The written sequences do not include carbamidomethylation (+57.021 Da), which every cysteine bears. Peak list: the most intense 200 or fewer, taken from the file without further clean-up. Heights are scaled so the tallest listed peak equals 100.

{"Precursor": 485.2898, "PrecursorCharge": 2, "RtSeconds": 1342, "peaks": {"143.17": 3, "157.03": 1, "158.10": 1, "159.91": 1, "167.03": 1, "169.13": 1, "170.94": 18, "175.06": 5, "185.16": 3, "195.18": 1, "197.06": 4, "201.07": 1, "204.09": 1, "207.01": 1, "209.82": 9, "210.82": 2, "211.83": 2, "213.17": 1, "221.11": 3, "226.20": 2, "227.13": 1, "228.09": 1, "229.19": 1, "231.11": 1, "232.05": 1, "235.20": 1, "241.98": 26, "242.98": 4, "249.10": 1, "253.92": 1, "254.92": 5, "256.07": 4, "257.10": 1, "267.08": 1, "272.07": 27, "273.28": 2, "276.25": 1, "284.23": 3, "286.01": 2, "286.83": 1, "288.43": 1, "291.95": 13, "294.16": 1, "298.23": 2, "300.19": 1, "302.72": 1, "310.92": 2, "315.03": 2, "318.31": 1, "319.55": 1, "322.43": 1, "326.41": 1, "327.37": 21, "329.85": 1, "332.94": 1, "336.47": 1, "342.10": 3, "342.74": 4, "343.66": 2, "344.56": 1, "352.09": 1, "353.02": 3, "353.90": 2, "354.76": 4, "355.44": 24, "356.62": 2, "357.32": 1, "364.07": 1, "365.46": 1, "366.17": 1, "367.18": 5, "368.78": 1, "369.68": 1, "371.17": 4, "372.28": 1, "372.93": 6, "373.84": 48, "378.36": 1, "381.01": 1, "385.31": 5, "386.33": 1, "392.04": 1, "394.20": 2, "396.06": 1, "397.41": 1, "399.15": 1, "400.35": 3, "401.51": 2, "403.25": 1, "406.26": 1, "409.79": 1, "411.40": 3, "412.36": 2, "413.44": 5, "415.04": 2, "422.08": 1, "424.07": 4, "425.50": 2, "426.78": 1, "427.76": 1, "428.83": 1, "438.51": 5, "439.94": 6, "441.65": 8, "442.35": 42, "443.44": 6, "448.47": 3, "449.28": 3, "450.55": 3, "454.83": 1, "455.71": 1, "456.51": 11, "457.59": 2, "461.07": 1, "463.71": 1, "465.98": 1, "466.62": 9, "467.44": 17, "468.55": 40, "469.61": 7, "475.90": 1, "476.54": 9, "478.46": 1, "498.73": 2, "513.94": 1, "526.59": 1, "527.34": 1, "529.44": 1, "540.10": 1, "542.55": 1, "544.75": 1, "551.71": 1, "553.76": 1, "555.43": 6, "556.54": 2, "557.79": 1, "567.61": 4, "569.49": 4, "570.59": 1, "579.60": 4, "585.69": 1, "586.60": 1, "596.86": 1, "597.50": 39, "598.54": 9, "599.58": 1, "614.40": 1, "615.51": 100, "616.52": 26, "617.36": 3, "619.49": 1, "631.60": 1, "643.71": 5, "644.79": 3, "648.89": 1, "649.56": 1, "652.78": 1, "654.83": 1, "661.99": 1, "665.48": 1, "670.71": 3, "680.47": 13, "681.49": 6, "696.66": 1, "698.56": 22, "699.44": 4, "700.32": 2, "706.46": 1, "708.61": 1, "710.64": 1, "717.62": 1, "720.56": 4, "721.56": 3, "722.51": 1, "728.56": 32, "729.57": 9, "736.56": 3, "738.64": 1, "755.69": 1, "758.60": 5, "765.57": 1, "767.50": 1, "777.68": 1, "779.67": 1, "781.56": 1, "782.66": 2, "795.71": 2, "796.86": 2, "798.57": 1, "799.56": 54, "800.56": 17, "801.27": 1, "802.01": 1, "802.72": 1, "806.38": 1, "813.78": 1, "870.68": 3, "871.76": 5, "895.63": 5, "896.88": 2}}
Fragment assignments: 615.51 -> y5 | 728.56 -> y6 | 799.56 -> y7 | 870.68 -> y8 | 355.44 -> b4 | 597.50 -> b6 | 698.56 -> b7 | 680.47 -> b7-18 | 143.17 -> a2 | 327.37 -> a4 | 569.49 -> a6 | 476.54 -> prec-18^2+ | 356.62 -> b4 M+1 | 598.54 -> b6 M+1 | 616.52 -> y5 M+1 | 681.49 -> b7-18 M+1 | 699.44 -> b7 M+1 | 729.57 -> y6 M+1 | 800.56 -> y7 M+1
Call: VAALELTPR
Certainty: very strong
PTMs: none; Theoretical neutral mass: 968.5655 Da; Matched intensity: 41%; Protein's organism: Streptomyces lividans; Residues whose order the peaks leave open: E5-L6, P8-R9

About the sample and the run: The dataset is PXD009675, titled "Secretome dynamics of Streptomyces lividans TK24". The sample was prepared from Streptomyces lividans TK24. The sample: strain: TK24; material: culture supernatant (secretome); medium: minimal medium; time: late-log exponential phase; method: in-solution digestion. Proteins were proteolysed with trypsin. Peptides were fragmented with CID. Fragments were measured at unit resolution, so match them within 0.5 m/z.